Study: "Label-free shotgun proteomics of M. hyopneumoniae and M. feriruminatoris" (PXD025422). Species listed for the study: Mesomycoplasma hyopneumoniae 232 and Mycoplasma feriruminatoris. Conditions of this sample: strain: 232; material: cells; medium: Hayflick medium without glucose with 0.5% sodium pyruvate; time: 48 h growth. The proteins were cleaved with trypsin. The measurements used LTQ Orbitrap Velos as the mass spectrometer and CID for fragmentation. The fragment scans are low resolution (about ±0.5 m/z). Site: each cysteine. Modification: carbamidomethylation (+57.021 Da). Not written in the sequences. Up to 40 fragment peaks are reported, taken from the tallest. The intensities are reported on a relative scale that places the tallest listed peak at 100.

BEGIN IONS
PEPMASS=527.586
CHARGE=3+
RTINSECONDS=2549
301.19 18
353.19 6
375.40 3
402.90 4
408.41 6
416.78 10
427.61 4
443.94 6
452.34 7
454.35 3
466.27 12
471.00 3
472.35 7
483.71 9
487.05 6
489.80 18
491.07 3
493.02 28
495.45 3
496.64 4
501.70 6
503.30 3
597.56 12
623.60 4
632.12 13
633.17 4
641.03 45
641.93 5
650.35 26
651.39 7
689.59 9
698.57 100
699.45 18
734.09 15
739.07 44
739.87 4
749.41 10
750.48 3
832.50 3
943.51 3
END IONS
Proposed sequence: NADSHLGHVFSDGPK
How sure: near certain
Modifications: none | Elemental formula: C68H101N21O23 | Calculated mass: 1579.7379 Da | Matched intensity: 63% | Backbone bonds with an ion: 8 of 14 | Source protein: peptide-methionine (R)-S-oxide reductase (pmsR, Q600B0) | Species: Mesomycoplasma hyopneumoniae | Precursor neutral mass: 1579.736 Da | Order not shown by the fragments: D3-S4, H5-L6, S11-K15
Identified fragments: y5 = 503.30 | y6 = 650.35 | y7 = 749.41 | y7^2 = 375.40 | y8^2 = 443.94 | y9 = 943.51 | y9^2 = 472.35 | y11^2 = 597.56 | y13^2 = 698.57 | y14^2 = 734.09 | y14^3 = 489.80 | b8 = 832.50 | b8^2 = 416.78 | y13-18^2 = 689.59 | y3 or b3 = 301.19 | b9^2 or y13^3 = 466.27 | y12^2 or b12^2 = 641.03 | y6 isotope = 651.39 | y7 isotope = 750.48